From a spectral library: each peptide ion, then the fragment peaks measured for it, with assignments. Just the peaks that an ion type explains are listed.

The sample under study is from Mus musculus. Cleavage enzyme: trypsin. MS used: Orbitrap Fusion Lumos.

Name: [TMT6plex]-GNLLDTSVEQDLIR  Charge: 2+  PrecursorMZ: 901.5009
158.093 11% (y1-NH3), 175.119 37% (y1), 230.171 100% (whole tag), 271.177 5% (y2-NH3)
287.192 6% (b1), 288.203 5% (y2), 373.240 6% (a2), 401.235 15% (b2)
401.288 27% (y3), 486.325 13% (a3), 514.320 13% (b3), 627.404 9% (b4)
644.377 6% (y5), 742.432 16% (b5), 930.512 9% (b7), 1060.566 13% (y9)
1158.620 7% (b9), 1175.596 5% (y10), 1286.676 7% (b10), 1288.675 5% (y11)
Confidence in the match: 0.99